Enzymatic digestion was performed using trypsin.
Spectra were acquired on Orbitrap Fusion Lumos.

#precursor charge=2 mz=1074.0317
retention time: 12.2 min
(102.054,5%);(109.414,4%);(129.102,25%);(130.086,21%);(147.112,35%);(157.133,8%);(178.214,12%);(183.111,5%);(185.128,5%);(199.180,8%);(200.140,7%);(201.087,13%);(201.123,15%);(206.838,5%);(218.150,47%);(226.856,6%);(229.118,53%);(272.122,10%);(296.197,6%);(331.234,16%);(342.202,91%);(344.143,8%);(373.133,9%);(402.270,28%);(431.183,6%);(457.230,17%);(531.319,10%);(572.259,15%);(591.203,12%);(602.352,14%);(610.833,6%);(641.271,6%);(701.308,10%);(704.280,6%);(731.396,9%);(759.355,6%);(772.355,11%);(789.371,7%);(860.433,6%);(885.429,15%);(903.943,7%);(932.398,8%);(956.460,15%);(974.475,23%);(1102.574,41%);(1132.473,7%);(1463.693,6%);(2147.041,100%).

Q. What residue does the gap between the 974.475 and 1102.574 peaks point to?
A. They sit 128.099 apart, and that matches lysine (K) (residue mass 128.095).

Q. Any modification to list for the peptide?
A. Yes, namely carbamidomethylation on C8.

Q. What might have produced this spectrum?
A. IDLLDDSC(cam)IKNEEAEALAK - very high, 99%

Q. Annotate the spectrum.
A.
Imm-E 102.05
y1-H2O 129.10
y1-NH3 130.09
y1 147.11
internal AL-CO 157.13
internal AL 185.13
y2-H2O 200.14
internal EA 201.09
a2 201.12
y2 218.15
b2 229.12
internal AEA 272.12
y3 331.23
b3 342.20
internal LDD 344.14
internal NEE 373.13
y4 402.27
internal DLLD 457.23
y5 531.32
y6 602.35
y7 731.40
y14++ 789.37
y8 860.43
b8 932.40
y9-H2O 956.46
y9 974.48
y10 1102.57
parent 2147.04